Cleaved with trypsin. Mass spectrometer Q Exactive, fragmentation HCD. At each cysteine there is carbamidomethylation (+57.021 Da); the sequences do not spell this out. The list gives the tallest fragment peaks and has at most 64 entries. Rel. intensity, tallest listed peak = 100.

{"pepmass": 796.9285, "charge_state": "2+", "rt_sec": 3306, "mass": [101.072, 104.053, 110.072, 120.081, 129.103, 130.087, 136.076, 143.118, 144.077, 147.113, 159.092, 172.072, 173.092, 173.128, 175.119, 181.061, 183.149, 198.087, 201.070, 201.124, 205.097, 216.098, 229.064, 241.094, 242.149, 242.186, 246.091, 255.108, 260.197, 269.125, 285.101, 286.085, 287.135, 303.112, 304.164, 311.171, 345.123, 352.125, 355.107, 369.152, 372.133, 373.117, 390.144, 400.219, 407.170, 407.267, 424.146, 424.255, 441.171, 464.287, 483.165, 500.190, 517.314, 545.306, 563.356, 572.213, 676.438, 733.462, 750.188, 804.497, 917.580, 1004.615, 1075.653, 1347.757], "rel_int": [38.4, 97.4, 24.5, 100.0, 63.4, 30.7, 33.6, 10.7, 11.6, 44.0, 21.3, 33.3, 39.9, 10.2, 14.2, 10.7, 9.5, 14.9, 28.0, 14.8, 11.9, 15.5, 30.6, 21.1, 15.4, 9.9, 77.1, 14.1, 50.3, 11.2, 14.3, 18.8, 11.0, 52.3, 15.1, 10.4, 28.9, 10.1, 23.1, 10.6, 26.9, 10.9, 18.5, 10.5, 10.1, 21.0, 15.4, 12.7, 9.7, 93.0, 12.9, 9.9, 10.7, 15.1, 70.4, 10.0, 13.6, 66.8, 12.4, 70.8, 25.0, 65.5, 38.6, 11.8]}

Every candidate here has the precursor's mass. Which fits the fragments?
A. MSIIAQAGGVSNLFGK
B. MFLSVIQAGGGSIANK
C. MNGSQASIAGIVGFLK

The peptide is MNGSQASIAGIVGFLK (C).

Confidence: firm
Explained peaks: 101.072 Q immonium; 104.053 M immonium; 120.081 F immonium; 129.103 y1-H2O; 130.087 y1-NH3; 144.077 int NG-CO; 147.113 y1; 172.072 int NG; 173.128 int SI-CO; 198.087 int SQ-H2O; 201.124 int SI; 205.097 int GF; 216.098 int SQ; 229.064 b2-NH3; 242.149 int IAG; 242.186 y2-H2O; 246.091 b2; 260.197 y2; 269.125 int SQA-H2O; 285.101 b3-H2O; 286.085 b3-NH3; 287.135 int SQA; 303.112 b3; 304.164 int VGF; 372.133 b4-H2O; 373.117 b4-NH3; 390.144 b4; 400.219 int QASI; 407.267 y3; 464.287 y4; 500.190 b5-H2O; 563.356 y5; 572.213 b6-NH3; 676.438 y6; 733.462 y7; 804.497 y8; 917.580 y9; 1004.615 y10; 1075.653 y11; 1347.757 y14